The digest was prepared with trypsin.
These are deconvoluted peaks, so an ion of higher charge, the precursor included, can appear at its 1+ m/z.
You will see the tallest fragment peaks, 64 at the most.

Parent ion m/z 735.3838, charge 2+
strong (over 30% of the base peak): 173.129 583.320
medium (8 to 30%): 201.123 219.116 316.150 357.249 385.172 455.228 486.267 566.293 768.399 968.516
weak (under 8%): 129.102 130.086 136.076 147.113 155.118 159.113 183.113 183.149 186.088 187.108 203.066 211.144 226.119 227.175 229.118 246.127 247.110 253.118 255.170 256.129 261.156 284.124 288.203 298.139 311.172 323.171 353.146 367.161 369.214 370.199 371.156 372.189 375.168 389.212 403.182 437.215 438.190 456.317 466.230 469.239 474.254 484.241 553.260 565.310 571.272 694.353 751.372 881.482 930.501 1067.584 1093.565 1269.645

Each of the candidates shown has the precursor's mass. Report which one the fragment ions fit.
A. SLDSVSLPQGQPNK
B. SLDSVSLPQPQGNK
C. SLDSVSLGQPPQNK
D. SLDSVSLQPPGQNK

It's C: SLDSVSLGQPPQNK. Matched b and y ions stand at 11 for A, 10 for B, 13 for C and 11 for D.

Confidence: 99%
Fragment assignments: 147.113 (y1 +K), 261.156 (y2 +N), 389.212 (y3 +Q), 486.267 (y4 +P), 583.320 (y5 +P), 768.399 (y7 +GQ), 881.482 (y8 +L), 968.516 (y9 +S), 1067.584 (y10 +V), 1269.645 (y12 +DS), 201.123 (b2 +SL), 316.150 (b3 +D), 403.182 (b4 +S), 129.102 (y1-H2O), 130.086 (y1-NH3), 372.189 (y3-NH3), 469.239 (y4-NH3), 566.293 (y5-NH3), 694.353 (y6-NH3), 751.372 (y7-NH3), 183.113 (b2-H2O), 298.139 (b3-H2O), 385.172 (b4-H2O), 484.241 (b5-H2O), 571.272 (b6-H2O), 173.129 (a2), 159.113 (internal SV-CO), 186.088 (internal GQ), 187.108 (internal SV), 203.066 (internal DS), 226.119 (internal QP), 229.118 (internal LD), 323.171 (internal QPP), 437.215 (internal PPQN)